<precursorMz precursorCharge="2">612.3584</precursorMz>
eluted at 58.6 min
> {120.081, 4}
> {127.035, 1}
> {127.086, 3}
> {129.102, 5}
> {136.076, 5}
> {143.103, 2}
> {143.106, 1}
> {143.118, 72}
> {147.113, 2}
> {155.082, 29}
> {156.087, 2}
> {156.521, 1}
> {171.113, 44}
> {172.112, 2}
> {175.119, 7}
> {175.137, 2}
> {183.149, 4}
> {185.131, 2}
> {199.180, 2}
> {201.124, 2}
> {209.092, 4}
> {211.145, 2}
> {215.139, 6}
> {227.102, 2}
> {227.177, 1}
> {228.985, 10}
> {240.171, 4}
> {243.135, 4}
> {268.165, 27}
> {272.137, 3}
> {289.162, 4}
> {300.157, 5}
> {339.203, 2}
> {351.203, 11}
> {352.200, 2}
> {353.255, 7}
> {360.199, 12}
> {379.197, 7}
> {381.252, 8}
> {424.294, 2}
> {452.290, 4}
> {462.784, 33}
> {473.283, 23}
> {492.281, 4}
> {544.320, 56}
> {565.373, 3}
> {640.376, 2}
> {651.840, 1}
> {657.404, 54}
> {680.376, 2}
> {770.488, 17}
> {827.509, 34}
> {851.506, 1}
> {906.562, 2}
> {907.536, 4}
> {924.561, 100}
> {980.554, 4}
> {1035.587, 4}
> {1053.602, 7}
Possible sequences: {"GLEPGLLALANR": 0.99}
Mods: none
Formula: C54H94N16O16
Precursor mass error: -0.9 ppm
Explained intensity: 87%
Neutral mass: 1222.702 Da
Order taken from the database: G1-L2
Peak assignments: 127.086 = PG-CO internal; 143.118 = a(2); 155.082 = PG internal; 156.087 = PG internal 13C; 171.113 = b(2); 175.119 = y(1); 199.180 = LL-CO internal; 209.092 = EP-H2O internal; 215.139 = LE-CO internal; 227.102 = EP internal; 227.177 = LL internal; 243.135 = LE internal; 268.165 = PGL internal; 272.137 = y(2)-NH3; 289.162 = y(2); 300.157 = b(3); 360.199 = y(3); 379.197 = b(4)-H2O; 381.252 = PGLL internal; 452.290 = PGLLA internal; 462.784 = y(9)++; 473.283 = y(4); 544.320 = y(5); 565.373 = PGLLAL internal; 640.376 = y(6)-NH3; 657.404 = y(6); 770.488 = y(7); 827.509 = y(8); 907.536 = y(9)-NH3; 924.561 = y(9); 1035.587 = y(10)-H2O; 1053.602 = y(10)

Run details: Enzyme: trypsin. These are HCD spectra acquired on Orbitrap Exploris 480.